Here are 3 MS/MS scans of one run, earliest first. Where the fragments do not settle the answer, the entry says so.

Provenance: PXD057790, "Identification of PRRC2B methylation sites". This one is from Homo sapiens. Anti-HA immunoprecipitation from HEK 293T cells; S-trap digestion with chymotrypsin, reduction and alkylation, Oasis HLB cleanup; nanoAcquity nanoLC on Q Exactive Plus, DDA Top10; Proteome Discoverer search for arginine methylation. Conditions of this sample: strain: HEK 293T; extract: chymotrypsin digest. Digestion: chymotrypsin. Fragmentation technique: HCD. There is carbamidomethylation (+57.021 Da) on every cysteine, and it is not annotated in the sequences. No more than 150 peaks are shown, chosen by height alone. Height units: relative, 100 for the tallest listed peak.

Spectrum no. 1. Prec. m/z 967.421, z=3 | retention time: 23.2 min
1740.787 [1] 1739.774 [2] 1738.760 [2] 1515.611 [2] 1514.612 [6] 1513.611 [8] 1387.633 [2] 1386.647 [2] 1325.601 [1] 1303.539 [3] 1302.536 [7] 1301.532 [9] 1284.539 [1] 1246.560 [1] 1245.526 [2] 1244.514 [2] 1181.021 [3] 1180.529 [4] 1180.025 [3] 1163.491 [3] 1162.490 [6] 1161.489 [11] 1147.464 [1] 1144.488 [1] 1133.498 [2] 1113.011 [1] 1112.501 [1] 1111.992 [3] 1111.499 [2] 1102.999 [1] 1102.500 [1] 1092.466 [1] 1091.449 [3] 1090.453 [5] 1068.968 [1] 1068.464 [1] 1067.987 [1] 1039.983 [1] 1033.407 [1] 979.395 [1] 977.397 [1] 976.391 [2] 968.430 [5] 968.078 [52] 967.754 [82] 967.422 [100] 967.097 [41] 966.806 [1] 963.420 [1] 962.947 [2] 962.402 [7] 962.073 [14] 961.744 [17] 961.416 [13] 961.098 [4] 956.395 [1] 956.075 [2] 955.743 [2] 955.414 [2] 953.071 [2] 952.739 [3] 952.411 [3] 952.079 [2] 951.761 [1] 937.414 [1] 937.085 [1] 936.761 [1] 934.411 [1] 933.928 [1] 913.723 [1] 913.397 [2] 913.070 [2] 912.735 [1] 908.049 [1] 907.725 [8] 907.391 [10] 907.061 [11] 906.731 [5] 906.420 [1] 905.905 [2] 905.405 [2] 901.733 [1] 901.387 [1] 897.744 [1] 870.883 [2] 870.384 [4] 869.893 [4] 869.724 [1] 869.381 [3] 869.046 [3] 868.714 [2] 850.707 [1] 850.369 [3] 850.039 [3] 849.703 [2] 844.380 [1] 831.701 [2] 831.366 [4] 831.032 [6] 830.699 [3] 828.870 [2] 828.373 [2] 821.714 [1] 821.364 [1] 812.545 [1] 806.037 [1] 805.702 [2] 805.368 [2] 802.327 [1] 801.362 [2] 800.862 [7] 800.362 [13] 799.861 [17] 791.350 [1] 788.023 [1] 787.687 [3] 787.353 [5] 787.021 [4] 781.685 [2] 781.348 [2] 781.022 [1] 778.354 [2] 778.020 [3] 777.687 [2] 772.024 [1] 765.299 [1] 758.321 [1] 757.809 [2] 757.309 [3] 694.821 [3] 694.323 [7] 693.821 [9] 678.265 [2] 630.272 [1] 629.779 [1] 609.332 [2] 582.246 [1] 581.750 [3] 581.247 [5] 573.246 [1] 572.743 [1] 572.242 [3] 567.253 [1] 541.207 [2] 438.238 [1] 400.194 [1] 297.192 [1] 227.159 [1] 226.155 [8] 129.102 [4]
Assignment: RNECNQCKAPKPDGPGGGPGGSHMGGNY selected as M+1, probability 99%
Ion assignments:
* 226.16 = internal PK
* 227.16 = internal PK M+1
* 297.19 = internal KAP
* 400.19 = b3
* 438.24 = internal PKPD
* 541.21 = y5
* 572.24 = b9-H2O++
* 572.74 = b9-H2O++ M+1
* 573.25 = b9-H2O++ M+2
* 581.25 = b9++
* 581.75 = b9++ M+1
* 582.25 = b9++ M+2
* 629.78 = b10++
* 678.27 = y6
* 693.82 = b11++
* 694.32 = b11++ M+1
* 694.82 = b11++ M+2
* 757.31 = y17++
* 757.81 = y17++ M+1
* 765.30 = y7
* 791.35 = b13-NH3++
* 799.86 = b13++
* 800.36 = b13++ M+1
* 800.86 = b13++ M+2
* 801.36 = b13++ M+3
* 802.33 = b6
* 821.36 = y18++
* 828.37 = b14++
* 828.87 = b14++ M+1
* 869.89 = y19++
* 905.41 = b16++
* 905.91 = b16++ M+1
* 933.93 = b17++
* 961.42 = prec-NH3+++
* 961.74 = prec-NH3+++ M+1
* 962.07 = prec-NH3+++ M+2
* 962.40 = prec-NH3+++ M+3
* 976.39 = y10
* 977.40 = y10 M+1
* 1033.41 = y11
* 1067.99 = b21++
* 1090.45 = b8
* 1091.45 = b8 M+1
* 1102.50 = b22-H2O++
* 1103.00 = b22-H2O++ M+1
* 1111.50 = b22++
* 1111.99 = b22++ M+1
* 1112.50 = b22++ M+2
* 1113.01 = b22++ M+3
* 1133.50 = a9
* 1147.46 = y13
* 1161.49 = b9
* 1162.49 = b9 M+1
* 1163.49 = b9 M+2
* 1180.03 = b23++
* 1180.53 = b23++ M+1
* 1181.02 = b23++ M+2
* 1244.51 = y14
* 1245.53 = y14 M+1
* 1301.53 = y15
* 1302.54 = y15 M+1
* 1303.54 = y15 M+2
* 1386.65 = b11
* 1513.61 = y17
* 1514.61 = y17 M+1
* 1515.61 = y17 M+2
* 1738.76 = y19
* 1739.77 = y19 M+1
* 1740.79 = y19 M+2

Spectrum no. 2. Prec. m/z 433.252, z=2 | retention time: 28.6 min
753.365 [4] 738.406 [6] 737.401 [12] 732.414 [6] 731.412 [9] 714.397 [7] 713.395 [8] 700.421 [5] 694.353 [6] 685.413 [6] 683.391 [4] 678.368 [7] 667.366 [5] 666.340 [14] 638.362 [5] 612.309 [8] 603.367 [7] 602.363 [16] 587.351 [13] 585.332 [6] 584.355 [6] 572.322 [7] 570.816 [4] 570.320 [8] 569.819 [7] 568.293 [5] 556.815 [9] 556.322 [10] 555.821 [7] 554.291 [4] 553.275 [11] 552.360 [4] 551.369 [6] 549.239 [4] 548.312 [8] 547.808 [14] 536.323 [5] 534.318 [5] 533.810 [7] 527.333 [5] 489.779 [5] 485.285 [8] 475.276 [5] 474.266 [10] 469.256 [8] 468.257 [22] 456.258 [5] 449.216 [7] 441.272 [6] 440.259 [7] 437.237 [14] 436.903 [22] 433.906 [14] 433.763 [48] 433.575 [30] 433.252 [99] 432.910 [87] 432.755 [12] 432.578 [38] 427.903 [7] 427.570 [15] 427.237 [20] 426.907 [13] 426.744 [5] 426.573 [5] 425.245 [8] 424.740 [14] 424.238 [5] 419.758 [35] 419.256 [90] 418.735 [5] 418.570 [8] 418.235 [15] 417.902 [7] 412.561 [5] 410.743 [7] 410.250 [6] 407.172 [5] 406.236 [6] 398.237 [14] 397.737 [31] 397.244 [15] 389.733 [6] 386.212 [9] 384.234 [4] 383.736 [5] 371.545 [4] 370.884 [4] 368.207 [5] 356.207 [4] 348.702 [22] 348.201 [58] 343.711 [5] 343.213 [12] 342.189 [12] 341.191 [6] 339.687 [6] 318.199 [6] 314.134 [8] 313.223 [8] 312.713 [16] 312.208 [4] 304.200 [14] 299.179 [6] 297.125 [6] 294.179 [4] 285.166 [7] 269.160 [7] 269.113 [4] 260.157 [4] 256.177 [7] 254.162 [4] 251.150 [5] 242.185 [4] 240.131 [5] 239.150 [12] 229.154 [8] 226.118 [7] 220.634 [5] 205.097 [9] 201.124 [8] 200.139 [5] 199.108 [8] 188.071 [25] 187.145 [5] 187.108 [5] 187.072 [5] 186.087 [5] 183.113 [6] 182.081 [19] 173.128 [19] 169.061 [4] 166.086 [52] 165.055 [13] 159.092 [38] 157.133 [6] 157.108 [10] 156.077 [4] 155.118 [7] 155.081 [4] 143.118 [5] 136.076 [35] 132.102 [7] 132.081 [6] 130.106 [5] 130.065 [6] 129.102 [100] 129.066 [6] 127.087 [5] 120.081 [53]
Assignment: not identified

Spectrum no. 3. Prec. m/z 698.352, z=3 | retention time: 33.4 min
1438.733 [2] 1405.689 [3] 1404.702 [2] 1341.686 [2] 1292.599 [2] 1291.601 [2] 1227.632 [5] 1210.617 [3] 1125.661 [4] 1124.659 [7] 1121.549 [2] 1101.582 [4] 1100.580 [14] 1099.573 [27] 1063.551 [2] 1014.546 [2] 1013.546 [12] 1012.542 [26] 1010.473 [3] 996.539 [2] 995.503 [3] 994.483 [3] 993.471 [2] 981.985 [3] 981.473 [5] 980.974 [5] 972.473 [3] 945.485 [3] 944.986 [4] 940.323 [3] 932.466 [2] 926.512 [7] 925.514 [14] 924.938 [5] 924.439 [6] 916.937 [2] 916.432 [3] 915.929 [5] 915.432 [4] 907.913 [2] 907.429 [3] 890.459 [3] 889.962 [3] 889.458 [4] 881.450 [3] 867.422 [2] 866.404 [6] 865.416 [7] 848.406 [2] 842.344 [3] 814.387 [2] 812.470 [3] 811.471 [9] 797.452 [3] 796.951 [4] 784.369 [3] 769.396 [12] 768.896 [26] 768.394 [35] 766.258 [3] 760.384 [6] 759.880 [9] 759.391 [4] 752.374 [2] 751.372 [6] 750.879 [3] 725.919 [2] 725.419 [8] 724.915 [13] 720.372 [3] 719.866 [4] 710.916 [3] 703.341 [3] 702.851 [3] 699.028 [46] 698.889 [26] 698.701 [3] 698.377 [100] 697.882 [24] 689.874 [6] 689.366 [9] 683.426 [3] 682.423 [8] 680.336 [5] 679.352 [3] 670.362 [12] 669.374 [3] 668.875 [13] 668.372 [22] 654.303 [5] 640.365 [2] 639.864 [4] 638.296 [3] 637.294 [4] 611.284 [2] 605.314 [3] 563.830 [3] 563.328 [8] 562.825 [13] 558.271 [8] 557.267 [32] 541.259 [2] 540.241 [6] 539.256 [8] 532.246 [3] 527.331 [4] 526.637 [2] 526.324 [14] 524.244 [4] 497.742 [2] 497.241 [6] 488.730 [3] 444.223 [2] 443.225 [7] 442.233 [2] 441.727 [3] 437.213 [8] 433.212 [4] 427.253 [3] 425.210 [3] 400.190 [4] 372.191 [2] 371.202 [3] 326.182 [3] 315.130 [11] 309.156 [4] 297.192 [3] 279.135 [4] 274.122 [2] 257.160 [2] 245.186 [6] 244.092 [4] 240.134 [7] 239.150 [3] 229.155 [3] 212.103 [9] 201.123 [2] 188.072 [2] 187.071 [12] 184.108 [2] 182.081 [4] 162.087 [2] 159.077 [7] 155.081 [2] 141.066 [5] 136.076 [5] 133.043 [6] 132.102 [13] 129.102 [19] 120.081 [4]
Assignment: ADQKNPPNQSSNERPPSLL selected as M+1, probability 99%
Ion assignments:
* 132.10 = y1
* 159.08 = a2
* 184.11 = internal NP-CO
* 187.07 = b2
* 201.12 = internal SL
* 212.10 = internal NP
* 244.09 = internal DQ
* 245.19 = y2
* 257.16 = internal QK
* 279.14 = b5++
* 309.16 = internal NPP
* 315.13 = b3
* 371.20 = internal QKN
* 425.21 = b4-H2O
* 433.21 = b8++
* 437.21 = internal PPNQ
* 443.23 = b4
* 488.73 = b9-NH3++
* 497.24 = b9++
* 497.74 = b9++ M+1
* 524.24 = internal PPNQS
* 526.32 = y5
* 527.33 = y5 M+1
* 532.25 = b10-NH3++
* 539.26 = b5-H2O
* 540.24 = b5-NH3
* 557.27 = b5
* 558.27 = b5 M+1
* 605.31 = y11-H2O++
* 637.29 = b6-NH3
* 638.30 = b6-NH3 M+1
* 682.42 = y6
* 683.43 = y6 M+1
* 719.87 = y13++
* 720.37 = y13++ M+1
* 751.37 = b7
* 752.37 = b7 M+1
* 759.39 = y14-H2O++
* 759.88 = y14-NH3++
* 760.38 = y14-NH3++ M+1
* 768.39 = y14++
* 768.90 = y14++ M+1
* 769.40 = y14++ M+2
* 811.47 = y7
* 812.47 = y7 M+1
* 865.42 = b8
* 889.46 = y16++
* 889.96 = y16++ M+1
* 890.46 = y16++ M+2
* 915.43 = b17-H2O++
* 915.93 = b17-H2O++ M+1
* 916.43 = b17-H2O++ M+2
* 916.94 = b17-H2O++ M+3
* 924.44 = b17++
* 924.94 = b17++ M+1
* 925.51 = y8
* 926.51 = y8 M+1
* 944.99 = y17-NH3++
* 945.49 = y17-NH3++ M+1
* 980.97 = b18++
* 981.47 = b18++ M+1
* 993.47 = b9
* 994.48 = b9 M+1
* 1012.54 = y9
* 1013.55 = y9 M+1
* 1014.55 = y9 M+2
* 1099.57 = y10
* 1100.58 = y10 M+1
* 1101.58 = y10 M+2
* 1227.63 = y11
* 1341.69 = y12
* 1438.73 = y13